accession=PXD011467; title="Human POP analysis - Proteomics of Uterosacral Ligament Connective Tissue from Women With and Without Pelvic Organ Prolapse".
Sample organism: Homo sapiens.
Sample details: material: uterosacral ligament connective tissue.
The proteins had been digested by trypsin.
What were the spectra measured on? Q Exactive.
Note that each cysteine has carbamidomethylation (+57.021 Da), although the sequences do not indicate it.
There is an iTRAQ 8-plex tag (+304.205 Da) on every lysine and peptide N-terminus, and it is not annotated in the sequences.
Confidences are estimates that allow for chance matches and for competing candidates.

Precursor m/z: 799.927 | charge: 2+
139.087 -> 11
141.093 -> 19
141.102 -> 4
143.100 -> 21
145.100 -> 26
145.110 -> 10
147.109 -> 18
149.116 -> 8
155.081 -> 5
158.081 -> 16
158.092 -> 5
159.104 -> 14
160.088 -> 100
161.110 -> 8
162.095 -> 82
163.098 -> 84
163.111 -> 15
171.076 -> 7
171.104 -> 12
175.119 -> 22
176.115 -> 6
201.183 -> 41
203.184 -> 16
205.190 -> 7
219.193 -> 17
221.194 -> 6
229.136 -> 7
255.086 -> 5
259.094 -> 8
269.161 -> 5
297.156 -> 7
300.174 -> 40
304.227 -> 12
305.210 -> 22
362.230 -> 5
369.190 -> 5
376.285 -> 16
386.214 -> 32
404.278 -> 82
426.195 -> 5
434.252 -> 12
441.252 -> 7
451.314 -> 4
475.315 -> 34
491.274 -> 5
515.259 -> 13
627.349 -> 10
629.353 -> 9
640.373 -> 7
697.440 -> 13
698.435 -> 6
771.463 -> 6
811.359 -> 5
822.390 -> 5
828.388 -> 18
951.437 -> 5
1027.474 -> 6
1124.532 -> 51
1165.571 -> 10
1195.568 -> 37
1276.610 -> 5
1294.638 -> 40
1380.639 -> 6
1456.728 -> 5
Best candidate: VAPAQPSEEGPGR
Certainty: 0.99
Modifications: only the fixed ones; Chemical formula: C61[13C]7H111N20[15N]O23; Calculated monoisotopic mass: 1597.8367 Da; Explained intensity: 31%; From protein: Eukaryotic translation initiation factor 4B (EIF4B, P23588); Position in protein: 512-524; Organism: Homo sapiens; Observed mass: 1597.839 Da
Fragment annotation: {"158.092": "y(1)-NH3", "175.119": "y(1)", "297.156": "internal-PAQ", "305.210": "whole tag", "369.190": "y(4)-NH3", "376.285": "a(1)", "386.214": "y(4)", "404.278": "b(1)", "475.315": "b(2)", "515.259": "y(5)", "771.463": "b(5)", "811.359": "y(8)-NH3", "828.388": "y(8)", "1027.474": "y(10)", "1124.532": "y(11)", "1195.568": "y(12)"}